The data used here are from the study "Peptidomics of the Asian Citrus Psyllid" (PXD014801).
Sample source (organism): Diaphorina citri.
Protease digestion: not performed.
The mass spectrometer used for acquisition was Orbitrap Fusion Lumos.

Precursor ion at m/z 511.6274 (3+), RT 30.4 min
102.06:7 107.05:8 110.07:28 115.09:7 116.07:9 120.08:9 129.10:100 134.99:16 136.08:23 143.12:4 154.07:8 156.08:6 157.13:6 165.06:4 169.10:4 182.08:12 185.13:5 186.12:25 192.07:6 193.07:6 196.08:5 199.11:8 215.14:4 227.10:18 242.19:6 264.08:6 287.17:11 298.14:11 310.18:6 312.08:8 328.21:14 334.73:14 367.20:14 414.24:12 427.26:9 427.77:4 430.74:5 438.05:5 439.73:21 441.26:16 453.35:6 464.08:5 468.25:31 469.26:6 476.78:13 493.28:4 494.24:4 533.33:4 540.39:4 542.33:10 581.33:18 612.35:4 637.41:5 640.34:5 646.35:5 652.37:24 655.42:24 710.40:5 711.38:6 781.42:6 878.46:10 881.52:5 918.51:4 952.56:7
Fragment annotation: 102.06 is imm(E); 136.08 is imm(Y); 182.08 is y1; 242.19 is b2; 287.17 is internal TGK; 298.14 is internal PEA; 310.18 is y2; 328.21 is b6^2; 367.20 is y3; 414.24 is internal KGLD; 430.74 is y8-18^2; 439.73 is y8^2; 441.26 is b8^2; 468.25 is y4; 476.78 is b9^2; 533.33 is b10^2; 540.39 is b5; 581.33 is y5; 612.35 is b12^2; 637.41 is b6-18; 646.35 is y12^2; 652.37 is y6; 655.42 is b6; 710.40 is y13^2; 781.42 is y7; 878.46 is y8; 881.52 is b8; 952.56 is b9
Matches: {"LKKGLDPEALTGKY": "99%"}
Modifications: none | Formula: C70H117N17O21 | Calculated mass: 1531.8610 Da | Matched intensity: 46% | Backbone bonds with an ion: 11 of 13 | Measured neutral mass: 1531.860 Da | Residues whose order the peaks leave open: K3-L5